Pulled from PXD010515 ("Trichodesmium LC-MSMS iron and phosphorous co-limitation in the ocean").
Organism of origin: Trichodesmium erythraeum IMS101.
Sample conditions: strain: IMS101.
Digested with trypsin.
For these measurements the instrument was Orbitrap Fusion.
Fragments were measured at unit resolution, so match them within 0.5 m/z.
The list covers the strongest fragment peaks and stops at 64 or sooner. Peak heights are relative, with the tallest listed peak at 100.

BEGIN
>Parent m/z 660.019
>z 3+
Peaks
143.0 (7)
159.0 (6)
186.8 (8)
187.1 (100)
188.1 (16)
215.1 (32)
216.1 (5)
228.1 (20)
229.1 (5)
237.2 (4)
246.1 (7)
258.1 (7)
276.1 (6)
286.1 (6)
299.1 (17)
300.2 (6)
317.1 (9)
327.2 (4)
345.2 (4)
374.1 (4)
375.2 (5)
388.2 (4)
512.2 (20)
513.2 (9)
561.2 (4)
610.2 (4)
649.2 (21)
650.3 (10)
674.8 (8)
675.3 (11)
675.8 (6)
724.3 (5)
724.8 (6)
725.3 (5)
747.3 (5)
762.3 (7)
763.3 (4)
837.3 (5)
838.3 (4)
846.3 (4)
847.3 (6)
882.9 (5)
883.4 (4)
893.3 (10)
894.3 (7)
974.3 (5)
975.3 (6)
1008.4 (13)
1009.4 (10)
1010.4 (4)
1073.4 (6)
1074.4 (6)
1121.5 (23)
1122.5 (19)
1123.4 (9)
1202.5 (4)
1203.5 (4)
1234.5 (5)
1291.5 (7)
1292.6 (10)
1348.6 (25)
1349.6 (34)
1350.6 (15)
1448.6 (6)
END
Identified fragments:
187.1 → a2
215.1 → b2
276.1 → y2
286.1 → b3
375.2 → y3
512.2 → y4
561.2 → y9++
649.2 → y5
650.3 → y5 isotope
675.3 → y12++
724.3 → y13++
762.3 → y6
763.3 → y6 isotope
847.3 → y16++
882.9 → y17++
893.3 → y7
894.3 → y7 isotope
1008.4 → y8
1009.4 → y8 isotope
1121.5 → y9
1122.5 → y9 isotope
1234.5 → y10
1291.5 → y11
1348.6 → y12
1448.6 → b15-H2O
ID: TLASSAVGGILDMIHHVEK
Confidence: confident
Molecular formula: C86H144N24O27S
Monoisotopic mass: 1977.0353 Da
Explained intensity: 55%
Cleavages seen: 14 of 18
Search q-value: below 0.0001
Organism: Trichodesmium erythraeum
Precursor neutral mass: 1977.035 Da
Stretches of unproven order: T1-L2, S4-A6, E18-K19